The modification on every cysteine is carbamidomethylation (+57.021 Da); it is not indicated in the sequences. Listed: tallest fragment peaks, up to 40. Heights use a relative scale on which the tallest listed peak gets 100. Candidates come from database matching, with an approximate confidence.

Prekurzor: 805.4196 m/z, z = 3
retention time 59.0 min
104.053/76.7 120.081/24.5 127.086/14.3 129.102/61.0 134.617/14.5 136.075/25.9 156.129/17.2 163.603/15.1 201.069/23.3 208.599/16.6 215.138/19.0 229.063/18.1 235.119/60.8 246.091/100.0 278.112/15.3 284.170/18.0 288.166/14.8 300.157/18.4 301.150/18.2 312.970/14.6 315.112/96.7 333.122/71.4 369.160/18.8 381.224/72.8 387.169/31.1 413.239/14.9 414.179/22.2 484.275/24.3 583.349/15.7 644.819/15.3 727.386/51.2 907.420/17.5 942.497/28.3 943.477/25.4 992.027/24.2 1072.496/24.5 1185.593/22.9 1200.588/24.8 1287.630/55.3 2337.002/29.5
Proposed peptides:
* MNSVVALDLAISKETDAFQPHK (high, 99%)
Modified residues: none | Molecular formula: C106H172N28O34S | Theoretical neutral mass: 2413.2311 Da | Intensity explained: 71% | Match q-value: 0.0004 | Source protein: Nidogen-1 (NID1, P14543) | Species: Homo sapiens | Measured neutral mass: 2413.237 Da | Residues the ladder does not order: M1-N2, A6-L9, A10-I11, E14-D16, A17-Q19, H21-K22
Peak labels: 246.091 is b2 | 315.112 is b3-H2O | 104.053 is imm(M) | 381.224 is y3 | 333.122 is b3 | 129.102 is y1-H2O | 235.119 is internal-PH | 1287.630 is y11 | 727.386 is y6 | 942.497 is y17^2 | 943.477 is b9 | 1200.588 is y10 | 1072.496 is y9 | 120.081 is imm(F) | 992.027 is y18^2 | 414.179 is b4-H2O | 300.157 is internal-ALD | 301.150 is internal-NSV | 229.063 is b2-NH3 | 284.170 is y2 | 413.239 is internal-ALDL

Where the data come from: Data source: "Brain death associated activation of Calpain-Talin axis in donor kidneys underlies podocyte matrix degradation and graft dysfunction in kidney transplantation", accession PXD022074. In terms of species, the sample is from Homo sapiens. Conditions of this sample: run type: fraction series; material: kidney cortex biopsy, pooled; fraction: gel slice 06. Digestion protease: trypsin. The mass spectrometer used for acquisition was Q Exactive HF.